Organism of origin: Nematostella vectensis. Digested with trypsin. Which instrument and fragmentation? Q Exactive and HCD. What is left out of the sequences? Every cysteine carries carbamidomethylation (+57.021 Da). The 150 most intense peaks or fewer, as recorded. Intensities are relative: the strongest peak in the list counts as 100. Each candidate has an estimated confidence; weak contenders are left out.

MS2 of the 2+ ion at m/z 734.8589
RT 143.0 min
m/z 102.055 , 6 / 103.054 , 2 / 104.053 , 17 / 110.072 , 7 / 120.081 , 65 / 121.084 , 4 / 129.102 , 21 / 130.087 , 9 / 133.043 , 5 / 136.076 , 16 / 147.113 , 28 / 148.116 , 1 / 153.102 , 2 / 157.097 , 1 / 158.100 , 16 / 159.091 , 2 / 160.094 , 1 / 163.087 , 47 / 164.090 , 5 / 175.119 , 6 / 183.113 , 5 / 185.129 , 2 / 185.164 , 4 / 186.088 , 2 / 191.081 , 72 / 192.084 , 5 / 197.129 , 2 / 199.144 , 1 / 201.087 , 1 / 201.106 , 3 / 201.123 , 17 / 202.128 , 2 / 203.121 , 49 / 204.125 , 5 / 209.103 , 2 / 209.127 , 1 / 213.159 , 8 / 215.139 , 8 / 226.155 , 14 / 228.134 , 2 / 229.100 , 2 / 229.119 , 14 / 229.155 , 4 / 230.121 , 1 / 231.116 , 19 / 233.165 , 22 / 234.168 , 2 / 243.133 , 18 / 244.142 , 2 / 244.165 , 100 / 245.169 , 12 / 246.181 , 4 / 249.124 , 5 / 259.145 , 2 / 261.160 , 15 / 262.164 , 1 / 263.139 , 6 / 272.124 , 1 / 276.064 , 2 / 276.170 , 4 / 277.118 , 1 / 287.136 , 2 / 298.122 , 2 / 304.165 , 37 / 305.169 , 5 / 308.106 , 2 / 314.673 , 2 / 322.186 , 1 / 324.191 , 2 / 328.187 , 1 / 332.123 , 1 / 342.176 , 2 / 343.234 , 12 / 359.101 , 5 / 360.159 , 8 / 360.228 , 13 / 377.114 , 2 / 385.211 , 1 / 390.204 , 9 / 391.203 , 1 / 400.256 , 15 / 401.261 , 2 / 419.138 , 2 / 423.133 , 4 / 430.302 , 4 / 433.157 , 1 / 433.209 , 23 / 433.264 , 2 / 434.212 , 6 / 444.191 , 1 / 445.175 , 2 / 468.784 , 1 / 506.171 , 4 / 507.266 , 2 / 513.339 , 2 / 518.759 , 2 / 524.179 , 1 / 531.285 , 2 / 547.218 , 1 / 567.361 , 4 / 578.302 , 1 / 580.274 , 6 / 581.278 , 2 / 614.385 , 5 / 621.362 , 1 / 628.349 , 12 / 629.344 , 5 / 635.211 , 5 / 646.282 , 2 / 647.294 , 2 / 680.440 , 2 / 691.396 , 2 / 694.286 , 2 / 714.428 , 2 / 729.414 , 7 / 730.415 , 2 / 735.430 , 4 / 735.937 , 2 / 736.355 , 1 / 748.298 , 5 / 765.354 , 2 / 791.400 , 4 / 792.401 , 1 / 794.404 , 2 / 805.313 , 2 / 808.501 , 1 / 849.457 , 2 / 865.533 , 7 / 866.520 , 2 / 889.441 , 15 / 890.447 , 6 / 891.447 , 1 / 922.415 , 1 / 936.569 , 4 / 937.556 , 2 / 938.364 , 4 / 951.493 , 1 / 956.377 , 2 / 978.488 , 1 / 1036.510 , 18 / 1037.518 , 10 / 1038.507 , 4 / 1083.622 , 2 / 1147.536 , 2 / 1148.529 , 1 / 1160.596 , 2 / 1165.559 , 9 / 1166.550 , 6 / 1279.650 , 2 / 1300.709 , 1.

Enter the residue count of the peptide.
12 amino acid residues.

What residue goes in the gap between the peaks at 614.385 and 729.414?
The spacing of 115.029 matches aspartate (D), whose residue mass is 115.027.

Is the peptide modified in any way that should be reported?
Yes. What should be reported: carbamylation on the N-terminus.

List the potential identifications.
[Carbamyl]-FLEFCDTIGVPK
Probability correct: 90%
Competing matches: nothing close

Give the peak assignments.
147.113 -> y1 +K; 244.165 -> y2 +P; 343.234 -> y3 +V; 400.256 -> y4 +G; 513.339 -> y5 +I; 614.385 -> y6 +T; 729.414 -> y7 +D; 889.441 -> y8 +C; 1036.510 -> y9 +F; 518.759 -> y9++; 1165.559 -> y10 +E; 191.081 -> b1 +[Carbamyl]-F; 304.165 -> b2 +L; 433.209 -> b3 +E; 580.274 -> b4 +F; 956.377 -> b7 +CDT; 129.102 -> y1-H2O; 130.087 -> y1-NH3; 226.155 -> y2-H2O; 1147.536 -> y10-H2O; 938.364 -> b7-H2O; 163.087 -> a1; 276.170 -> a2; 157.097 -> GV internal; 197.129 -> VP internal; 215.139 -> TI internal; 243.133 -> LE internal; 249.124 -> EF-CO internal; 276.064 -> CD internal; 277.118 -> EF internal; 308.106 -> FC internal; 359.101 -> CDT-H2O internal; 377.114 -> CDT internal; 390.204 -> LEF internal; 423.133 -> FCD internal; 524.179 -> FCDT internal; 102.055 -> Imm-E; 120.081 -> Imm-F; 133.043 -> Imm-C(cam); 121.084 -> Imm-F isotope; 148.116 -> y1 isotope; 164.090 -> a1 isotope; 192.084 -> b1 isotope; 245.169 -> y2 isotope; 305.169 -> b2 isotope; 391.203 -> LEF internal isotope; 401.261 -> y4 isotope; 434.212 -> b3 isotope; 581.278 -> b4 isotope; 730.415 -> y7 isotope; 890.447 -> y8 isotope; 891.447 -> y8 2nd isotope; 1037.518 -> y9 isotope

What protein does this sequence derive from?
Transgelin (NEMVEDRAFT_v1g161196, A7RPC0), residues 91 to 102.

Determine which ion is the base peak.
Ion y2 is the peak at m/z 244.165: the last 2 residues (PK), charge 1+.